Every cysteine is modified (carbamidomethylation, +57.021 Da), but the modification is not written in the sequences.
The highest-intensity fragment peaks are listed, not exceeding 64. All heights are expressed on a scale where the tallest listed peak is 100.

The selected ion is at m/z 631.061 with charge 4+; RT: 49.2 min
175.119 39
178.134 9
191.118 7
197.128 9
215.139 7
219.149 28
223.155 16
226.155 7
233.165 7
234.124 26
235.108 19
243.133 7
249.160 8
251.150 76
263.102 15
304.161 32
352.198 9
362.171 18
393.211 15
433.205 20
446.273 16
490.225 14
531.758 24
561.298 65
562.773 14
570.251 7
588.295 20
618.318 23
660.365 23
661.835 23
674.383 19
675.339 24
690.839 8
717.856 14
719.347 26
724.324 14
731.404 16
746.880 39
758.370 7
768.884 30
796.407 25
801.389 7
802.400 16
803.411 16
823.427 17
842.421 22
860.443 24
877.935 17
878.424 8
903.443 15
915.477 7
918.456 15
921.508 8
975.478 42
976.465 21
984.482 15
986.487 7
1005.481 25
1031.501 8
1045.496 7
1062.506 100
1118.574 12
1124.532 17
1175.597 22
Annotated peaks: no ion series assigned
Matches: none found
Measured neutral mass: 2520.215 Da

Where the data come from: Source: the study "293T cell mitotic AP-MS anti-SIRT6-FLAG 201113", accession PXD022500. Sample source (organism): Homo sapiens. Paclitaxel-arrested 293T cells lysed, anti-FLAG immunoprecipitation, SDS-PAGE, in-gel tryptic digestion; nano-LC C18 120 min gradient, Q Exactive HF-X DDA, ion trap CID MS/MS; Sequest HT/Proteome Discoverer and SAINT scoring. Sample details: strain: HEK293T; material: cells; treatment: paclitaxel (mitotic arrest); time: mitosis; medium: DMEM with 10% fetal bovine serum; extract: anti-FLAG immunoprecipitation, in-gel digest. The peptides come from proteins digested with trypsin. These are HCD spectra.